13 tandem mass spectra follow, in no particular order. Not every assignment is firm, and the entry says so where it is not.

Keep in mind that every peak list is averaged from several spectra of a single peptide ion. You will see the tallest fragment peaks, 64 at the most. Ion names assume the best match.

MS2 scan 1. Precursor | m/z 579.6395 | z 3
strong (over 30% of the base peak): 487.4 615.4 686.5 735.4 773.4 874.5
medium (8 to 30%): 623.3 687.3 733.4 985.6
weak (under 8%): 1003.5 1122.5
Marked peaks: 487.4 [y4], 615.4 [y5], 686.5 [y6], 773.4 [y7], 874.5 [y8], 735.4 [b6], 1122.5 [b10], 985.6 [y9-NH3], 687.3 [y6 isotope]
Putative peptide: LQHQDLQTSAQQIAR (strong)
Explained intensity: 94%
Protein match: Putative transport protein YbjL (ybjL, P60869)
Position in protein: 184-198
Protein's organism: Escherichia coli

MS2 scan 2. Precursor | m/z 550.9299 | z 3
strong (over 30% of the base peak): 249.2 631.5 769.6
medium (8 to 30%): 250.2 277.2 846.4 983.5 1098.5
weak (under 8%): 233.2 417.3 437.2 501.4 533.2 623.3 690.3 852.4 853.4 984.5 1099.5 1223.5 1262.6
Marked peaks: 846.4 [y6], 983.5 [y7], 1098.5 [y8], 631.5 [y9^2], 769.6 [y11^2], 277.2 [b2], 249.2 [a2], 984.5 [y7 isotope], 1099.5 [y8 isotope]
Putative peptide: LYIYDHC[Carbamidomethyl]PYC[Carbamidomethyl]L[Label:13C(6)]K (very strong)
Explained intensity: 83%
Protein match: Glutaredoxin 2 (grxB, P0AC59)
Position in protein: 3-14
Protein's organism: Escherichia coli

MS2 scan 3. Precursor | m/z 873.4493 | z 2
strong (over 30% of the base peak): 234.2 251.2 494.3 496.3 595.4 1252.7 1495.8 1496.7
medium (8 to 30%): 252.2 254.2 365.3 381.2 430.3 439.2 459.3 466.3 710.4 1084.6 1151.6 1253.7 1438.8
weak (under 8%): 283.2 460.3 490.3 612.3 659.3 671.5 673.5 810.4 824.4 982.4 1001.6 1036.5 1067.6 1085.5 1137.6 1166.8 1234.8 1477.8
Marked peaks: 490.3 [y6], 1084.6 [y11], 1252.7 [y13], 1438.8 [y15], 1495.8 [y16], 251.2 [b2], 365.3 [b4], 494.3 [b5], 1067.6 [y11-NH3], 1137.6 [y12-H2O], 1234.8 [y13-H2O], 1477.8 [y16-H2O], 466.3 [a5], 1085.5 [y11 isotope], 1253.7 [y13 isotope], 1496.7 [y16 isotope]
Putative peptide: LHGGEPANFL[Label:13C(6)]DVGGGATK (strong)
Explained intensity: 60%
Protein match: Succinate--CoA ligase [ADP-forming] subunit beta (sucC, P0A836)
Position in protein: 278-295
Protein's organism: Escherichia coli

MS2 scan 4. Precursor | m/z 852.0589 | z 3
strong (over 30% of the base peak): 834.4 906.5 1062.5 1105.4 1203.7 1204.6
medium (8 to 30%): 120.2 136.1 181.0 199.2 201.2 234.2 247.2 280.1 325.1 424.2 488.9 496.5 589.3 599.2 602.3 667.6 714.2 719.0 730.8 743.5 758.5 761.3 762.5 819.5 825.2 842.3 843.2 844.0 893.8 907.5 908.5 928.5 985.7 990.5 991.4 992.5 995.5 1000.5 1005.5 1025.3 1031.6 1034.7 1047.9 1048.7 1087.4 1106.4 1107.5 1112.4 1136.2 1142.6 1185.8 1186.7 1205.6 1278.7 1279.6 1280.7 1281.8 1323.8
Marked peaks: 234.2 [y2], 599.2 [y5], 762.5 [y6], 819.5 [y7], 906.5 [y8], 1005.5 [y9], 1203.7 [y11], 602.3 [y11^2], 201.2 [b2], 761.3 [b7], 1105.4 [b10], 825.2 [b15^2], 1087.4 [b10-H2O], 667.6 [b12-H2O^2], 120.2 [imm F], 136.1 [imm Y], 907.5 [y8 isotope]
Putative peptide: EAGIQFDESQFVPTVSGYYSDSK (very strong)
Explained intensity: 35%
Protein match: sn-glycerol-3-phosphate-binding periplasmic protein UgpB (ugpB, P0AG80)
Position in protein: 110-132
Protein's organism: Escherichia coli

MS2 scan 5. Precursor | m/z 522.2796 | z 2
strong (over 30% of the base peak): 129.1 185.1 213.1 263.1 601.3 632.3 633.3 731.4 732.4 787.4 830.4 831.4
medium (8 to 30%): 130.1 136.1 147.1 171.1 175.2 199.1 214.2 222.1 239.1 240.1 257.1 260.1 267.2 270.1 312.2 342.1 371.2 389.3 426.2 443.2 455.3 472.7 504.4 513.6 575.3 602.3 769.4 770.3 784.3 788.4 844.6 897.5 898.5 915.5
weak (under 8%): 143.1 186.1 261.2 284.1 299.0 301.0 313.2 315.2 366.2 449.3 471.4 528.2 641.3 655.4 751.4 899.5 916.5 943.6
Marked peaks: 147.1 [y1], 260.1 [y2], 389.3 [y3], 504.4 [y4], 601.3 [y5], 787.4 [y6], 915.5 [y7], 257.1 [b2], 443.2 [b3], 655.4 [b5], 784.3 [b6], 897.5 [b7], 129.1 [y1-H2O], 371.2 [y3-H2O], 769.4 [y6-H2O], 898.5 [y7-NH3], 239.1 [b2-H2O], 240.1 [b2-NH3], 426.2 [b3-NH3], 513.6 [prec-H2O^2], 602.3 [y5 isotope], 788.4 [y6 isotope], 899.5 [y7-NH3 isotope], 916.5 [y7 isotope]
Putative peptide: KQWPDELK (very strong)
Explained intensity: 39%
Protein match: Cell division protein FtsQ (ftsQ, P06136)
Position in protein: 113-120
Protein's organism: Escherichia coli

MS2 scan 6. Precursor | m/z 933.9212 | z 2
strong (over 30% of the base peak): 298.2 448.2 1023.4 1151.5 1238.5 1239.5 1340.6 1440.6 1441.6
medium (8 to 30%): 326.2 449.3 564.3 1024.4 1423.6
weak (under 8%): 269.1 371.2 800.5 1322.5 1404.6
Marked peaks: 448.2 [y3], 1023.4 [y8], 1151.5 [y9], 1238.5 [y10], 1440.6 [y12], 298.2 [b3], 1322.5 [y11-NH3], 1423.6 [y12-NH3], 449.3 [y3 isotope], 1024.4 [y8 isotope], 1239.5 [y10 isotope], 1441.6 [y12 isotope]
Putative peptide: ALLETTSQDTEDDWSR (strong)
Explained intensity: 88%
Protein match: HTH-type transcriptional repressor BluR (bluR, P75989)
Position in protein: 68-83
Protein's organism: Escherichia coli

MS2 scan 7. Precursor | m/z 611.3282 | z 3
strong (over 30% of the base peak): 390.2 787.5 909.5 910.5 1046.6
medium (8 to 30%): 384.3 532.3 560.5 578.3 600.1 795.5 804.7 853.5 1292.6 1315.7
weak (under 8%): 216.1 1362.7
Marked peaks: 390.2 [y4], 909.5 [y9], 1046.6 [y10], 1292.6 [y12], 910.5 [y9 isotope]
Putative peptide: KPSNLFVHGYVTVN[Deamidated]GAK (strong)
Explained intensity: 55%
Protein match: Methionine--tRNA ligase (metG, P00959)
Position in protein: 317-333
Protein's organism: Escherichia coli

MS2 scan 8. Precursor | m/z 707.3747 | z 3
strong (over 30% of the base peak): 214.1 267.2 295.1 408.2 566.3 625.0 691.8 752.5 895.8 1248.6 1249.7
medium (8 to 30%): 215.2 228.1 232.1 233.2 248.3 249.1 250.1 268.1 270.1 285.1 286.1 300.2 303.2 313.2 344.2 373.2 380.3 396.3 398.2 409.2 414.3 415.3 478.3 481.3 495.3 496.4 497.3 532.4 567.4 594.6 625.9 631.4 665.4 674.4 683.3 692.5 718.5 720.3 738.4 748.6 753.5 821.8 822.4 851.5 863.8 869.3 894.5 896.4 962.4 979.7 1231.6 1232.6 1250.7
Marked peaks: 380.3 [y3], 495.3 [y4], 248.3 [y4^2], 566.3 [y5], 665.4 [y6], 752.5 [y7], 851.5 [y8], 979.7 [y9], 1248.6 [y12], 625.0 [y12^2], 748.6 [y14^2], 895.8 [y16^2], 232.1 [b3], 1231.6 [y12-NH3], 214.1 [b3-H2O], 303.2 [a4], 313.2 [b4-H2O or b6^2], 478.3 [b5 or y4-NH3], 567.4 [y5 isotope], 753.5 [y7 isotope], 1232.6 [y12-NH3 isotope], 1249.7 [y12 isotope]
Putative peptide: GSSVM[Oxidation]FL[Label:13C(6)]KPGDQVSVADL[Label:13C(6)]NK (very strong)
Explained intensity: 50%
Protein match: D-alanyl-D-alanine carboxypeptidase DacC (dacC, P08506)
Position in protein: 107-126
Protein's organism: Escherichia coli

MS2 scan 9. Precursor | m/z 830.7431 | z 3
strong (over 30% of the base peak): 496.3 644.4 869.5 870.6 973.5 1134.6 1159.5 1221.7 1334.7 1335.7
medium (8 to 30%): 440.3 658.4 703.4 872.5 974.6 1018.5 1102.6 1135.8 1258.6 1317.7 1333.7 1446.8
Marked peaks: 496.3 [y4], 973.5 [y9], 1102.6 [y10], 1159.5 [y11], 1258.6 [y12], 1446.8 [y14], 869.5 [b16^2], 974.6 [y9 isotope]
Putative peptide: DLPDLYVDLSTVGEGYAADHLAR (moderate) / N[Deamidated]LPDLYVDLSTVGEGYAADHLAR (very weak)

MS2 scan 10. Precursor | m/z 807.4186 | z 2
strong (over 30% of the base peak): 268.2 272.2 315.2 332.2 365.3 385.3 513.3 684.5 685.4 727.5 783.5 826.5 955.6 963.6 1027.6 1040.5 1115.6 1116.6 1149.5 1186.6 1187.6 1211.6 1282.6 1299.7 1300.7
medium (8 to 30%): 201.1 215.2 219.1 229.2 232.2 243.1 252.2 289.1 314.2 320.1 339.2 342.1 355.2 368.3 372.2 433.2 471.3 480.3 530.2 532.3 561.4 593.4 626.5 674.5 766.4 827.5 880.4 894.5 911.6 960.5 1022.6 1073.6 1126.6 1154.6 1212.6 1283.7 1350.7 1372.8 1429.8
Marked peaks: 365.3 [y3], 480.3 [y4], 684.5 [y6], 783.5 [y7], 911.6 [y8], 1040.5 [y9], 1154.6 [y10], 1211.6 [y11], 1282.6 [y12], 1429.8 [y13], 332.2 [b3], 229.2 [y2-NH3], 766.4 [y7-NH3], 894.5 [y8-NH3], 1022.6 [y9-H2O], 314.2 [b3-H2O], 385.3 [b4-H2O], 1350.7 [b13-H2O], 685.4 [y6 isotope], 1212.6 [y11 isotope], 1283.7 [y12 isotope]
Putative peptide: ALM[Oxidation]AGNEQVGFDL[Label:13C(6)]VK (very strong)
Explained intensity: 36%
Protein match: Deoxyribose-phosphate aldolase (deoC, P0A6L0)
Position in protein: 109-123
Protein's organism: Escherichia coli

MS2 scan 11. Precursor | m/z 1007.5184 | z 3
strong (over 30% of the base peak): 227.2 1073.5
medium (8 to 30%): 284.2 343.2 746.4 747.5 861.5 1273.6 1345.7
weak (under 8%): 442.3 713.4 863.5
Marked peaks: 746.4 [y6], 861.5 [y7], 1073.5 [y9], 1273.6 [y11], 227.2 [b2], 442.3 [a4], 747.5 [y6 isotope]
Putative peptide: LIDQVEGAL[Label:13C(6)]YEVKPDASIPDDDTELLR (weak)

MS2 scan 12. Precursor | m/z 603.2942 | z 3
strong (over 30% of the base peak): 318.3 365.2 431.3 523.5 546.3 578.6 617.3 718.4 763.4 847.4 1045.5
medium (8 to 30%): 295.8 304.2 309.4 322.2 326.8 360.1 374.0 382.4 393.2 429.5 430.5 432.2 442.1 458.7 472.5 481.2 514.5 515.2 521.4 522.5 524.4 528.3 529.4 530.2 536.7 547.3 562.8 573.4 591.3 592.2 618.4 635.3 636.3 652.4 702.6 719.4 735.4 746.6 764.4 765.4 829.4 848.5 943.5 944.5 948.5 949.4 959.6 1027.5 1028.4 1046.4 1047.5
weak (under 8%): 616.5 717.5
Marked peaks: 431.3 [y4], 546.3 [y5], 617.3 [y6], 718.4 [y7], 847.4 [y8], 948.5 [y9], 1045.5 [y10], 523.5 [y10^2], 322.2 [b3], 393.2 [b4], 635.3 [b6], 318.3 [b6^2], 763.4 [b7], 382.4 [b7^2], 481.2 [b9^2], 528.3 [y5-H2O], 304.2 [b3-H2O], 943.5 [b9-H2O], 365.2 [a4], 432.2 [y4 isotope], 547.3 [y5 isotope], 636.3 [b6 isotope], 719.4 [y7 isotope], 764.4 [b7 isotope], 848.5 [y8 isotope], 949.4 [y9 isotope], 1046.4 [y10 isotope]
Putative peptide: ALHAQNQPTETAN[Deamidated]AGQR (very strong)
Explained intensity: 64%
Protein match: Selenocysteine-specific elongation factor (selB, P14081)
Position in protein: 220-236
Protein's organism: Escherichia coli

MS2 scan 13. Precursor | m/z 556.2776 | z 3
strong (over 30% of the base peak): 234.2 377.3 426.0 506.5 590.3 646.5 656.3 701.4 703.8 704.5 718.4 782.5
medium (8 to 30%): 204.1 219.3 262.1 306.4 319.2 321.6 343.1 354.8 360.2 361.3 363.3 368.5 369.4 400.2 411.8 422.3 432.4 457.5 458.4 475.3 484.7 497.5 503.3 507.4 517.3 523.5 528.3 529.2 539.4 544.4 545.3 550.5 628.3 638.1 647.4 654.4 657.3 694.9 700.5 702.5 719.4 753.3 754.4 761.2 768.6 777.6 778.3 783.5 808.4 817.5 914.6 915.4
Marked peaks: 204.1 [y2], 319.2 [y3], 432.4 [y4], 503.3 [y5], 590.3 [y6], 718.4 [y7], 817.5 [y8], 914.6 [y9], 506.5 [y10^2], 400.2 [b3], 528.3 [b5], 656.3 [b6], 753.3 [b7], 377.3 [b7^2], 426.0 [b8^2], 475.3 [b9^2], 539.4 [b10^2], 761.2 [b15^2], 701.4 [y7-NH3], 628.3 [a6], 550.5 [prec-H2O^3], 657.3 [b6 isotope], 702.5 [y7-NH3 isotope], 719.4 [y7 isotope], 754.4 [b7 isotope], 915.4 [y9 isotope]
Putative peptide: FN[Deamidated]HGAQPPVQSALDGK (very strong)
Explained intensity: 45%
Protein match: Esterase FrsA (frsA, P04335)
Position in protein: 27-42
Protein's organism: Escherichia coli

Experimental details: The sample was prepared from Escherichia coli. Fragmentation was carried out by HCD. Fragment masses are of low resolution, good to about 0.5 m/z.